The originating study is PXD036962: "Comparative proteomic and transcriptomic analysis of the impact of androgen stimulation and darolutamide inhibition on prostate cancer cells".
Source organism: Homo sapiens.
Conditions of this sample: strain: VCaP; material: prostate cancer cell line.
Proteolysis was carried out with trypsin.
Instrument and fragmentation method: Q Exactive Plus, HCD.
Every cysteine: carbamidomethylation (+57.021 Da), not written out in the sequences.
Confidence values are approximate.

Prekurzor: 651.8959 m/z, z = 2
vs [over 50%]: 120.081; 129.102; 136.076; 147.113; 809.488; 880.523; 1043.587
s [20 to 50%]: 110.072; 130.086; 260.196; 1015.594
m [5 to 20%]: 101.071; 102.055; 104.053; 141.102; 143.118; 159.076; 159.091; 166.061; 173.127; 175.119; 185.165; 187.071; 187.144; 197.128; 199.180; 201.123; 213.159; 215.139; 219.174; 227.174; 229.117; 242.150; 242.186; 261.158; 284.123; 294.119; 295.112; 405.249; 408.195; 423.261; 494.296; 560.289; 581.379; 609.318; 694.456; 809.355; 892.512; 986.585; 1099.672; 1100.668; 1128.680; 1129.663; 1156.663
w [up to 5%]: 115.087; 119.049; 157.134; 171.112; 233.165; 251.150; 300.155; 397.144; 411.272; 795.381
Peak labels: 147.113 [y1 +K], 260.196 [y2 +L], 423.261 [y3 +Y], 494.296 [y4 +A], 609.318 [y5 +D], 892.512 [y8 +GLL], 411.272 [b3 +(fo)-RIL], 581.379 [b5 +GL], 694.456 [b6 +L], 809.488 [b7 +D], 405.249 [b7++], 880.523 [b8 +A], 1043.587 [b9 +Y], 1156.663 [b10 +L], 129.102 [y1-H2O], 130.086 [y1-NH3], 242.186 [y2-H2O], 1100.668 [y10-H2O], 1015.594 [a9], 1128.680 [a10], 143.118 [internal LG-CO], 159.076 [internal DA-CO], 171.112 [internal LG], 187.071 [internal DA], 199.180 [internal IL-CO], 201.123 [internal LD-CO], 227.174 [internal IL], 229.117 [internal LD], 300.155 [internal LDA], 136.076 [immonium Y]
Best hit: (fo)-RILGLLDAYLK
Match confidence: 70%
Runners-up: none of these 30%